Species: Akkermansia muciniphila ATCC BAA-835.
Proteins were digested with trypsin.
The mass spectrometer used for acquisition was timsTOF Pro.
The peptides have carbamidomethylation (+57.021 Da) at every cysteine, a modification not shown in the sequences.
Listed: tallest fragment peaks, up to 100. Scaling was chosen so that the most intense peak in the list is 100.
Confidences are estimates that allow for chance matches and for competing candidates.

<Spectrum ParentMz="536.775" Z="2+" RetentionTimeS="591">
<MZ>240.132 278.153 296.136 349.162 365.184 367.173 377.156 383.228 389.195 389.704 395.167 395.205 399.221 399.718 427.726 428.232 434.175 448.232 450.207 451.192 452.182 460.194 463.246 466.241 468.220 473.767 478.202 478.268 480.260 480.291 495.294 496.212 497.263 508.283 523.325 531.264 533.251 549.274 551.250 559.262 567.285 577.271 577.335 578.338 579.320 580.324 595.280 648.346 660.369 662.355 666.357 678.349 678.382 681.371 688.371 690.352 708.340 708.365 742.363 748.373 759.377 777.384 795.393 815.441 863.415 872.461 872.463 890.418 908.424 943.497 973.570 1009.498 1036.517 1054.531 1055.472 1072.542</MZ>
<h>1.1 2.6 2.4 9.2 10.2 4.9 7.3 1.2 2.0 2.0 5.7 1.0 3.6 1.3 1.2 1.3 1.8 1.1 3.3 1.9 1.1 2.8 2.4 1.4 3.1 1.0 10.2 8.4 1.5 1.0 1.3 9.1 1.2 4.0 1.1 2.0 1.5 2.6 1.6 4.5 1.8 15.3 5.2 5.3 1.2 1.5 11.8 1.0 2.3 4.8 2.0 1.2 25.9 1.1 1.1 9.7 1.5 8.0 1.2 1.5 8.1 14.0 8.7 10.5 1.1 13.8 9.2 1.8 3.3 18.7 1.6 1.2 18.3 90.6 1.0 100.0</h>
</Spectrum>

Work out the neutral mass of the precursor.
M = (m/z − 1.00728) × 2 = 1071.535 Da.

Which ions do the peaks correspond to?
278.153 y_2, 365.184 y_3, 478.268 y_4, 577.335 y_5, 678.382 y_6, 815.441 y_7, 872.463 y_8, 943.497 y_9, 395.167 b_4, 496.212 b_5, 595.280 b_6, 708.365 b_7, 795.393 b_8, 660.369 y_6-H2O, 399.221 y_7-H2O^2, 427.726 y_8-H2O^2, 463.246 y_9-H2O^2, 377.156 b_4-H2O, 478.202 b_5-H2O, 577.271 b_6-H2O, 690.352 b_7-H2O, 777.384 b_8-H2O, 389.195 b_8-H2O^2, 908.424 b_9-H2O, 367.173 a_4, 468.220 a_5, 567.285 a_6, 1072.542 prec, 296.136 internal GHT, 395.205 internal GHTV, 428.232 y_8-H2O^2 iso1

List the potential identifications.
{"EAGHTVISMK": "99%"}

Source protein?
Probable transcriptional regulatory protein Amuc_0709 (Amuc_0709, B2UQ11), residues 191 to 200.

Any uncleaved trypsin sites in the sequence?
Zero missed sites.